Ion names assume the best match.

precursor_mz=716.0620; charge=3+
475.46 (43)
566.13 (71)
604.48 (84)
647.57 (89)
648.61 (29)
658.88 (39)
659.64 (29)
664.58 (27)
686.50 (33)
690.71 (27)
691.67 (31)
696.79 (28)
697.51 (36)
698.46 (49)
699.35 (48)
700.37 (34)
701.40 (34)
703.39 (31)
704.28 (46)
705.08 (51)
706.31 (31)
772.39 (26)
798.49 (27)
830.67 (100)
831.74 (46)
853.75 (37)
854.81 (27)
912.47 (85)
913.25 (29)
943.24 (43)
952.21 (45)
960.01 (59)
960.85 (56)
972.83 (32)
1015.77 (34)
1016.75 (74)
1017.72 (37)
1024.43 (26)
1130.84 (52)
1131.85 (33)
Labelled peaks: y5 (475.46), y6 (604.48), y8 (830.67), y10 (1015.77), y11 (1130.84), y11(2+) (566.13), y12(2+) (647.57), y13(2+) (704.28), y19(2+) (1024.43), b8 (853.75), b9 (1016.75), b12(2+) (658.88), b14(2+) (772.39), y8 isotope (831.74), b9 isotope (1017.72), y11 isotope (1131.85)
ID: VKVGLNELYN[Deamidated]GQILETIGGK, probability 80%; else VKVGLN[Deamidated]ELYNGQILETIGGK, probability 15%
The fragments leave the site open.
Species: Homo sapiens
Neutral mass: 2145.164 Da

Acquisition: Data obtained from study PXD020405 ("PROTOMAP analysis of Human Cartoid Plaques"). This sample is of Homo sapiens origin. Experimental condition: material: carotid atherosclerotic plaque tissue; clinical group: carotid atherosclerosis; method: SDS-PAGE in-gel tryptic digest, label-free LC-MS/MS; fraction: gel band 8. The proteins underwent trypsin digestion. Acquired with CID fragmentation. Fragments were measured at unit resolution, so match them within 0.5 m/z.